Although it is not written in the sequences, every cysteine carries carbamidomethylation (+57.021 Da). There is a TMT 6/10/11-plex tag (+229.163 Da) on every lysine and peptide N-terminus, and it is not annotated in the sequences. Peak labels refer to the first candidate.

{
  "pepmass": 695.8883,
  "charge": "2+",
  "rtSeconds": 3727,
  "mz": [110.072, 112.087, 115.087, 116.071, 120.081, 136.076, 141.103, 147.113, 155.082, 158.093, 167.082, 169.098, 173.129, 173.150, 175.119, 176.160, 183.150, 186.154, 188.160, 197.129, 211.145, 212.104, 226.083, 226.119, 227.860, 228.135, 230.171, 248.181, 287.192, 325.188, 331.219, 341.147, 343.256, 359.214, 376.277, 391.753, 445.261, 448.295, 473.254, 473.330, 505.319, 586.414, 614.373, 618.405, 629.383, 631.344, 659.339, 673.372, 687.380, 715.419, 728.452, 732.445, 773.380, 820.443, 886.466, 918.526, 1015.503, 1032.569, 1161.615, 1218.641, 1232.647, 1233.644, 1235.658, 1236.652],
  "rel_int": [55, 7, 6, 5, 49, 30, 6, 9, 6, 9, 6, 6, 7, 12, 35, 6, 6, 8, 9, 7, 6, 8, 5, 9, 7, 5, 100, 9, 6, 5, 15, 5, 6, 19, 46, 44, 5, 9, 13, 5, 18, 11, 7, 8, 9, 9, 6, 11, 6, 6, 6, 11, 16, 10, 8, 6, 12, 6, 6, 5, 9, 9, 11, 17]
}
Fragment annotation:
376.277	y1+
505.319	y2+
618.405	y3+
732.445	y4+
918.526	y5+
1032.569	y6+
359.214	b1+
473.254	b2+
659.339	b3+
773.380	b4+
886.466	b5+
1015.503	b6+
715.419	y4-NH3+
331.219	a1+
445.261	a2+
631.344	a3+
687.380	precursor-NH3++
230.171	cleaved tag
Likeliest peptide: ENWNLEK
Probability: 0.99
Modifications: only the fixed ones | Chemical formula: C57[13C]8H101N13[15N]2O18 | Intensity explained: 37% | Cleavages seen: 6 of 6 | Stretches of unproven order: none

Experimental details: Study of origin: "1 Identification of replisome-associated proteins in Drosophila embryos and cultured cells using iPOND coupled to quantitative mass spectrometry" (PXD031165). This sample is of Drosophila melanogaster origin. EdU pulse (about 10 min) or thymidine chase (30 min), formaldehyde fixation, click biotinylation, streptavidin capture; trypsin digestion, TMT10plex labelling, MudPIT LC-MS/MS on Exploris 480 (embryos) or Q Exactive HF (S2 cells), Proteome Discoverer search results. Sample details: extract: iPOND streptavidin pull-down of EdU-labelled nascent chromatin; multiplexed conditions: EdU pulse and thymidine chase replicates. The proteins underwent trypsin digestion. These are HCD spectra.